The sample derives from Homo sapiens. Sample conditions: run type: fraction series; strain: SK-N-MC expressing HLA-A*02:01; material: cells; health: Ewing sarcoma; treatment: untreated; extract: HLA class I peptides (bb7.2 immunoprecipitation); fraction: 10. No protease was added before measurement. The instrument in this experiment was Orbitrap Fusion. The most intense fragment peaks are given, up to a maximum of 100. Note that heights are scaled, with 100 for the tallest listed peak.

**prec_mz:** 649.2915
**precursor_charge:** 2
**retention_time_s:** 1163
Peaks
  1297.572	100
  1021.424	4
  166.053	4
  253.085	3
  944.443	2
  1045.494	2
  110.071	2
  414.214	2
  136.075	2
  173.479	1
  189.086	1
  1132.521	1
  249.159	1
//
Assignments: 166.053 [y1 +M[Oxidation]], 253.085 [y2 +S], 1021.424 [y9], 414.214 [b3 +YLH], 944.443 [b8], 1045.494 [b9 +T], 1132.521 [b10 +S], 189.086 [y2-CH4SO], 249.159 [a2], 1297.572 [prec], 110.071 [Imm-H], 136.075 [Imm-Y]
Best candidate: YLHKDTGETSM[Oxidation]
Estimated confidence: secure, 99%
Elemental formula: C54H84N14O21S | Calculated monoisotopic mass: 1296.5656 Da | Mass error: +2.2 ppm | Explained intensity: 99% | Protein: STEAP1 protein (STEAP1, Q9UHE8) | Protein positions: 27-37 | Species: Homo sapiens | Residues the ladder does not order: Y1-L2, K4-E8